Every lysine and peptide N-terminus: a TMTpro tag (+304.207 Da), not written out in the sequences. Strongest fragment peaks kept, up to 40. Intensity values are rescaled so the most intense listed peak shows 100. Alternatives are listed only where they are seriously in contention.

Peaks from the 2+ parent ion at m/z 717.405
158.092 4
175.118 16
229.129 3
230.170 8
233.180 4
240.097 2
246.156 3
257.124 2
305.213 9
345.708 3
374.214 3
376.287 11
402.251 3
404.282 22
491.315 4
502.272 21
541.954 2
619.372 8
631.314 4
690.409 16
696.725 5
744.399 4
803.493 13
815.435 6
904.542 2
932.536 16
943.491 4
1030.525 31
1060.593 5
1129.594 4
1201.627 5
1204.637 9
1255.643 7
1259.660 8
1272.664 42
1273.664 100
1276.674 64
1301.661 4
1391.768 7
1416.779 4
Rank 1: VSQALEQQAR (99%)
Modifications: only the fixed ones
Share of listed intensity explained: 42%
Observed mass: 1432.795 Da
Peak identities: 158.092 = y1-NH3, 175.118 = y1, 229.129 = y2-NH3, 246.156 = y2, 305.213 = whole tag, 374.214 = y3, 376.287 = a1, 404.282 = b1, 491.315 = b2, 502.272 = y4, 619.372 = b3, 631.314 = y5, 690.409 = b4, 744.399 = y6, 803.493 = b5, 815.435 = y7, 904.542 = a6, 932.536 = b6, 943.491 = y8, 1030.525 = y9, 1060.593 = b7

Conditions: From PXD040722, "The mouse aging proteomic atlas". Sample origin: Mus musculus. Proteolysis was carried out with trypsin. Instrument for these spectra: Orbitrap Fusion Lumos.